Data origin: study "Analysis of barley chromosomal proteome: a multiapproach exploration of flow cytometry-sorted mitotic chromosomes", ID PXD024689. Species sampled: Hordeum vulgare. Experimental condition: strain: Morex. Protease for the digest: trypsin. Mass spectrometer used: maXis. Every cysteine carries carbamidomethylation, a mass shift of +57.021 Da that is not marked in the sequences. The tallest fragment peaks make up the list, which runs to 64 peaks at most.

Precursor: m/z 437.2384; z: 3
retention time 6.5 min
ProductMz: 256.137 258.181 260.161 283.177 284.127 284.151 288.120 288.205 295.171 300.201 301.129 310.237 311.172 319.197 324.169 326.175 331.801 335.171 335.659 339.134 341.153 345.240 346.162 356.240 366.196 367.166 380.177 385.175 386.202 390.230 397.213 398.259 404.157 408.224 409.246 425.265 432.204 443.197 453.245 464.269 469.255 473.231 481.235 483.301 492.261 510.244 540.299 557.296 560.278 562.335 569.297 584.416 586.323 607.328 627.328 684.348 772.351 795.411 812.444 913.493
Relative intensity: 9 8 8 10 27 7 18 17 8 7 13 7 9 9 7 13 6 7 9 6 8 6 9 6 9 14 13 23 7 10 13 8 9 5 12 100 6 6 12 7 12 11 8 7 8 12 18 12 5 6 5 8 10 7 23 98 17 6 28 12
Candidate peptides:
- LPDATKGSDHLR (0.99)
Modified residues: none
Molecular formula: C55H92N18O19
Theoretical neutral mass: 1308.6786 Da
Share of listed intensity explained: 49%
Cleavages seen: 8 of 11
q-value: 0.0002
Organism: Hordeum vulgare
Precursor neutral mass: 1308.693 Da
Residues whose order the peaks leave open: L1-D3, L11-R12
What each peak is: y2 288.205 | y3 425.265 | y4 540.299 | y5 627.328 | y6 684.348 | y7 812.444 | y8 913.493 | b3 326.175 | b4 397.213 | y7-NH3 795.411 | PDA internal 284.127 | DAT internal 288.120 | PDAT internal 385.175